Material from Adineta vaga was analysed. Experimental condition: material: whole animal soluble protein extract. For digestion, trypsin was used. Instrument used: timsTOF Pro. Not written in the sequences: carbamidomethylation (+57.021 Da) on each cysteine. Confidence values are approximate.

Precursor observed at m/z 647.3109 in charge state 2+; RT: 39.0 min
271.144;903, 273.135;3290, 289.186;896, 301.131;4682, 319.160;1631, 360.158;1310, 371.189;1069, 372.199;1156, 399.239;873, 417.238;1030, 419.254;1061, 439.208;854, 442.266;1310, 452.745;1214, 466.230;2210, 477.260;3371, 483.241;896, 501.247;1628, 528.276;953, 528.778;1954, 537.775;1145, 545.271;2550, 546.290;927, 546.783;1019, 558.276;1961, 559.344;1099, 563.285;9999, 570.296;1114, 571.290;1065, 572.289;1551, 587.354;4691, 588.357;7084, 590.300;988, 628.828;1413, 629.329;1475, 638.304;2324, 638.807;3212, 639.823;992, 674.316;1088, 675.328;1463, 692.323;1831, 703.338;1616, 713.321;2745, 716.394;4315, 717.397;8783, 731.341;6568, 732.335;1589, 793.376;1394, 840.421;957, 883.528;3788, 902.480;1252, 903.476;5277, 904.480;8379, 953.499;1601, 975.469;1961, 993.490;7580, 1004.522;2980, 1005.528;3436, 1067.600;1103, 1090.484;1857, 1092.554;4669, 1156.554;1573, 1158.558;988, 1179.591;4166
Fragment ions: 319.16 [y3] | 466.23 [y4] | 563.29 [y5] | 692.32 [y6] | 793.38 [y7] | 993.49 [y9] | 1156.55 [y10] | 301.13 [b2] | 501.25 [b4] | 731.34 [b6] | 975.47 [b8] | 1090.48 [b9] | 545.27 [y5-H2O] | 674.32 [y6-H2O] | 483.24 [b4-H2O] | 713.32 [b6-H2O] | 273.14 [a2] | 703.34 [a6] | 638.30 [precursor-H2O++] | 360.16 [int. PFD] | 638.81 [precursor-H2O++ isotope]
Likeliest peptide: HYSLTQ(deam)PFDGK (confidence 0.99)
Modified residues: deamidation on Q6
Bonds covered: 8 of 10
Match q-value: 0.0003
Precursor neutral mass: 1292.607 Da